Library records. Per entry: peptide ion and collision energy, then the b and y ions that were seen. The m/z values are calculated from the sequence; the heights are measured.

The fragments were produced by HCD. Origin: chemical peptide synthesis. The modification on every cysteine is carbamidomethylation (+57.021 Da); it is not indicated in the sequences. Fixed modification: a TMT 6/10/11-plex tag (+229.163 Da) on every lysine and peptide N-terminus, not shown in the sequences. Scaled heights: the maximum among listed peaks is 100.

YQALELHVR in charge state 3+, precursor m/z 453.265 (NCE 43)
175.119:38.0 (y1)
206.127:17.0 (y3(2+))
262.669:2.0 (y4(2+))
274.187:22.0 (y2)
393.234:48.0 (b1)
411.246:31.0 (y3)
521.292:100.0 (b2)
524.330:23.0 (y4)
592.329:51.0 (b3)
653.373:21.0 (y5)
705.413:12.0 (b4)
766.457:5.0 (y6)
834.456:7.0 (b5)

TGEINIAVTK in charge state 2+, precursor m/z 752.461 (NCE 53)
331.218:32.0 (b1)
376.276:21.0 (y1)
388.239:33.0 (b2)
477.323:18.0 (y2)
517.282:100.0 (b3)
576.392:4.0 (y3)
630.366:19.0 (b4)
647.429:4.0 (y4)
744.409:43.0 (b5)
857.493:5.0 (b6)
928.530:2.0 (b7)

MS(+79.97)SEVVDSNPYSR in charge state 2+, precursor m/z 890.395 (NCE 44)
175.119:87.0 (y1)
262.151:23.0 (y2)
361.211:55.0 (b1)
425.214:5.0 (y3)
522.267:56.0 (y4)
636.310:29.0 (y5)
723.342:100.0 (y6)
744.284:11.0 (b4)
838.369:7.0 (y7)
843.352:10.0 (b5)
937.437:5.0 (y8)
1036.506:9.0 (y9)
1252.580:5.0 (y11)